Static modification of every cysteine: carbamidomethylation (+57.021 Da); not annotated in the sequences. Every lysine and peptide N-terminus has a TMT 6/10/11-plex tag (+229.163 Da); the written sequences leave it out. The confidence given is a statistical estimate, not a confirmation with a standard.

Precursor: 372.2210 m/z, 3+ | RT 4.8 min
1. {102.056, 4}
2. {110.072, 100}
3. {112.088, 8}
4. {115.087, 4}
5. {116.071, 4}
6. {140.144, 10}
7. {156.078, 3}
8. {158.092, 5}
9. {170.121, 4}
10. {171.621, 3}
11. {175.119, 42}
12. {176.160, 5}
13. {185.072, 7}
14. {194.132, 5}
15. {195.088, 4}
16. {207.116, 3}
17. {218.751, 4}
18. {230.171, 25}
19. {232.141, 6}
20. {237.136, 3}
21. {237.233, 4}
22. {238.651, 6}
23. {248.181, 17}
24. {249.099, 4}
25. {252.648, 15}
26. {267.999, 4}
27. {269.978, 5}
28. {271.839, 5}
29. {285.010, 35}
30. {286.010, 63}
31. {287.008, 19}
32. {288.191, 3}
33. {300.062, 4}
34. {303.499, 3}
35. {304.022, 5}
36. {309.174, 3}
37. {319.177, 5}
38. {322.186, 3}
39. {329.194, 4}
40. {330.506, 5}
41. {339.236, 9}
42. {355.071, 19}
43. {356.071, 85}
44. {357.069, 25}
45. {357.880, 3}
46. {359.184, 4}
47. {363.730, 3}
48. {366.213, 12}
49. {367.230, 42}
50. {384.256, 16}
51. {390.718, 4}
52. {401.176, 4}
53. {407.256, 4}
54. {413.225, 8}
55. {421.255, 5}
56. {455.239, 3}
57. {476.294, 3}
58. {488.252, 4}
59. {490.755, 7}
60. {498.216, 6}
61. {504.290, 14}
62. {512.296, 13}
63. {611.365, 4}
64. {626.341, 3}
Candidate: HHVVHTR (95%)
Modified residues: only the fixed ones; Molecular formula: C46[13C]4H80N17[15N]O11; Monoisotopic mass: 1113.6358 Da; Error: +4.8 ppm; Explained intensity: 40%; Bond coverage: 5 of 6; Source protein: Zinc finger protein 865 (Znf865, A0ABK0LDT3); Residues: 624-630; Species: Rattus norvegicus; Neutral mass: 1113.641 Da; Order not shown by the fragments: H5-T6
Peak identities: imm(H) = 110.07 | imm(R-17) = 112.09 | y1-17 = 158.09 | y1 = 175.12 | y3(2+) = 207.12 | whole tag = 230.17 | b2(2+) = 252.65 | a1 = 339.24 | precursor-18(3+) = 366.21 | b1 = 367.23 | y3 = 413.23 | a2 = 476.29 | b2 = 504.29 | y4 = 512.30 | y5 = 611.37

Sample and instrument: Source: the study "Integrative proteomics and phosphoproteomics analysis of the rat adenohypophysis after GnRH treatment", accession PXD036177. Taxon: Rattus norvegicus. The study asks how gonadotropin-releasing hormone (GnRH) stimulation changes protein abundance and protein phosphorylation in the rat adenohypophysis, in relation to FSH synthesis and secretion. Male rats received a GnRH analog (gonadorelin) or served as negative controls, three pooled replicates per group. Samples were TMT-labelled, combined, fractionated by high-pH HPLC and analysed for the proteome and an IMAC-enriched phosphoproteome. Experimental condition: material: adenohypophysis; multiplexed conditions: negative control and GnRH (gonadorelin) treated. The digest was prepared with trypsin. Fragmentation was carried out by HCD, with Q Exactive HF as the instrument.